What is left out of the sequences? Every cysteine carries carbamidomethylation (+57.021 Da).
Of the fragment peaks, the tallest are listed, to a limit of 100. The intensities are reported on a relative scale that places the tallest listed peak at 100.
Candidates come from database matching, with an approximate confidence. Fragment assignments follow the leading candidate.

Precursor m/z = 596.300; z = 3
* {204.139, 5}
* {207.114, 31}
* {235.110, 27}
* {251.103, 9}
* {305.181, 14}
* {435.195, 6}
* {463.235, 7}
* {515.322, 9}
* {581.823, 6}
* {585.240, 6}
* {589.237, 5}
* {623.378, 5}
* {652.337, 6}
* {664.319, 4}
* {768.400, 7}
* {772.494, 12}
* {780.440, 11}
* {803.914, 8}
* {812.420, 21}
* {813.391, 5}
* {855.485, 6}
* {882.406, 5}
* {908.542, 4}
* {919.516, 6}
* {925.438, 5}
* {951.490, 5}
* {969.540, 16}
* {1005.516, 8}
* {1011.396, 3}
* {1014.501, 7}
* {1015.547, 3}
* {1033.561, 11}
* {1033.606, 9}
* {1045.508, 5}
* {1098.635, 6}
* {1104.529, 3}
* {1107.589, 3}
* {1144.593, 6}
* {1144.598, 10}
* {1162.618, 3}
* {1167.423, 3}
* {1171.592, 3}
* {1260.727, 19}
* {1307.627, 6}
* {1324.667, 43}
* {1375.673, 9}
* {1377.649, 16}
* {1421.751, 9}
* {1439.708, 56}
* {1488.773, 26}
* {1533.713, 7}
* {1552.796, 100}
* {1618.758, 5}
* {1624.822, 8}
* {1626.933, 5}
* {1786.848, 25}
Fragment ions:
204.139 → y2
305.181 → y3
515.322 → y5
919.516 → y8
1033.561 → y9
1324.667 → y11
1439.708 → y12
1552.796 → y13
812.420 → y14(2+)
235.110 → b2
1015.547 → y9-18
1144.593 → y10-17
768.400 → y13-17(2+)
803.914 → y14-17(2+)
207.114 → a2
What it could be:
1. YALDYQNM(+15.99)TRPLTGK	almost certain
Elemental formula: C78H123N21O25S | Monoisotopic mass: 1785.8720 Da | Matched intensity: 52% | Bonds covered: 9 of 14 | Protein: Mitochondrial ribosomal protein S34 S homeolog (mrps34.S, Q7ZWW8) | Observed mass: 1785.878 Da

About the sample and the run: The sample under study is from Xenopus laevis. Experimental condition: material: chromatin immunoprecipitate from sperm nuclei replicated in egg extract; extract: formaldehyde cross-linked chromatin immunoprecipitation, in-gel tryptic digest. Protease used: trypsin. The instrument used was TripleTOF 4600.